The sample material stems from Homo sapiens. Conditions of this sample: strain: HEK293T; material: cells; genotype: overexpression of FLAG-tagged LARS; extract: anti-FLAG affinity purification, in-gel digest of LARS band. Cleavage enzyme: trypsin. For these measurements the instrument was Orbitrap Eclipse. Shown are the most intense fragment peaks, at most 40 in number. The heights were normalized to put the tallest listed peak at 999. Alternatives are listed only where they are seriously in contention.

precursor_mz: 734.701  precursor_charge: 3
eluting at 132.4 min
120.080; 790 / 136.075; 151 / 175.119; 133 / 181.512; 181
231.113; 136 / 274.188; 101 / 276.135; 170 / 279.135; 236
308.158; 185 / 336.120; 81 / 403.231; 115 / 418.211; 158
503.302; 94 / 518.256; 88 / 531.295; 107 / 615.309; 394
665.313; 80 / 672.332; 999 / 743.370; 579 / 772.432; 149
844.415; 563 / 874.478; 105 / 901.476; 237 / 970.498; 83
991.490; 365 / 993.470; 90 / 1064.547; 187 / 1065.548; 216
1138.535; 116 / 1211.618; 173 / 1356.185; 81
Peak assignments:
ion	m/z
immonium F	120.080
immonium Y	136.075
y1	175.119
y2	274.188
b3	276.135
y5^2	308.158
y3	403.231
b5	418.211
a6	503.302
y4	518.256
b6	531.295
y5	615.309
y6	672.332
y7	743.370
b8	772.432
y8	844.415
b9	901.476
y9	991.490
b10	1064.547
b10 isotope	1065.548
y10	1138.535
b11	1211.618
Best hit: AGFAALQLEYFFTAGPDEVR, 0.99
PTMs: none; Matched intensity: 85%; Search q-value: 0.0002; From protein: Obg-like ATPase 1 (OLA1, Q9NTK5); Stretches of unproven order: A1-F3, Q7-L8